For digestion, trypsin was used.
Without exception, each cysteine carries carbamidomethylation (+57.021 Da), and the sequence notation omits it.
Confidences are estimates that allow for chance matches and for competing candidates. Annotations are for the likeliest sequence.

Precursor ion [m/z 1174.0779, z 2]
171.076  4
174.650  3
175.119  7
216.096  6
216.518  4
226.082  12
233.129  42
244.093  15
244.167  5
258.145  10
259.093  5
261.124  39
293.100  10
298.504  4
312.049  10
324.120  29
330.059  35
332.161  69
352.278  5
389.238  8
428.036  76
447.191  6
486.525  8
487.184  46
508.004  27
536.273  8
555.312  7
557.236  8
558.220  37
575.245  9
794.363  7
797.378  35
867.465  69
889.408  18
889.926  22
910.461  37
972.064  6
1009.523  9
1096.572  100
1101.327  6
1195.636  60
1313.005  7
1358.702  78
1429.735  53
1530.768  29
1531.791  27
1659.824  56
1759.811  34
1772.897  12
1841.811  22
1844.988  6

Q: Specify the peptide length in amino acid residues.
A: It contains 21 residues.

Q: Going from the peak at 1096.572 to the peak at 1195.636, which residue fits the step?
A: The difference is 99.064, which corresponds to valine (V), residue mass 99.068.

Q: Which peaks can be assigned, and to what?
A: [(175.12, "y1+"), (797.38, "y7+"), (910.46, "y8+"), (1009.52, "y9+"), (1096.57, "y10+"), (1195.64, "y11+"), (1358.70, "y12+"), (1429.74, "y13+"), (1530.77, "y14+"), (1659.82, "y15+"), (1772.90, "y16+"), (244.09, "b2+"), (575.25, "b5+"), (226.08, "b2-H2O+"), (324.12, "b3-NH3+"), (487.18, "b4-NH3+"), (557.24, "b5-H2O+"), (558.22, "b5-NH3+"), (216.10, "a2+"), (233.13, "internal PY-CO"), (261.12, "internal PY"), (332.16, "internal PYA")]

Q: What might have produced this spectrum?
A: {"QDPYALETAYVSVITFDSTAR": "99%"}